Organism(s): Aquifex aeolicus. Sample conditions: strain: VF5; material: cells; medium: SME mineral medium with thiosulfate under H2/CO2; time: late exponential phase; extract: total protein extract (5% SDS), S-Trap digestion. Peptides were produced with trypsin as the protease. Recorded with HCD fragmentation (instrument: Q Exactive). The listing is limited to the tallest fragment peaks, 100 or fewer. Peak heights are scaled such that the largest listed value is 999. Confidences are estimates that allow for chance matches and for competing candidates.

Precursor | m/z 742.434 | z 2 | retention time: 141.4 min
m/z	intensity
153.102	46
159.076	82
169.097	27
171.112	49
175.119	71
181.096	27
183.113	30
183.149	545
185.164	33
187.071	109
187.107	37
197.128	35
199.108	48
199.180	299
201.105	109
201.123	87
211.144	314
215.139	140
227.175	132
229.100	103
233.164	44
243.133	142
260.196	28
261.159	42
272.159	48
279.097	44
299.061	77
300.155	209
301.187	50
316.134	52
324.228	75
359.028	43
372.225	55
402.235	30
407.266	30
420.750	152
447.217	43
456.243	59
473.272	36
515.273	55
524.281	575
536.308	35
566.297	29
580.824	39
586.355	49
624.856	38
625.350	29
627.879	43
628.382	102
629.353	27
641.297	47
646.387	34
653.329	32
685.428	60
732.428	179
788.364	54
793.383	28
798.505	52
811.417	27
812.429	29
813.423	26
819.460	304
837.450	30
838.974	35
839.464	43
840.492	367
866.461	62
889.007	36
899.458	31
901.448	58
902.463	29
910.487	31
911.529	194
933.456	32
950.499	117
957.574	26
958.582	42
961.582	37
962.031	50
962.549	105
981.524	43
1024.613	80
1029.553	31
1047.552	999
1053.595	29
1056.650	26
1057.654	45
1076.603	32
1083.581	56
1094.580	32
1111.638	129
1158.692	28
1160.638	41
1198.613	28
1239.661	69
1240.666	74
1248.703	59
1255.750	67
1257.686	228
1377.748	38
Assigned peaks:
y2: 260.196
y3: 407.266
y4: 536.308
y6: 732.428
y7: 819.460
y8: 950.499
y9: 1047.552
y9++: 524.281
y10: 1160.638
y10++: 580.824
y11: 1257.686
y11++: 629.353
b2: 227.175
b3: 324.228
y9-H2O++: 515.273
y11-NH3: 1240.666
a2: 199.180
int(PMS): 316.134
int(PMSPVE): 641.297
Suggested sequence: LIPLPMSPVEFLK [99%]
Theoretical neutral mass: 1482.8520 Da; Explained intensity: 37%; Backbone bonds with an ion: 9 of 12; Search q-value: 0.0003; Source protein: Coproporphyrinogen III oxidase (hemG, O67814); Protein positions: 94-106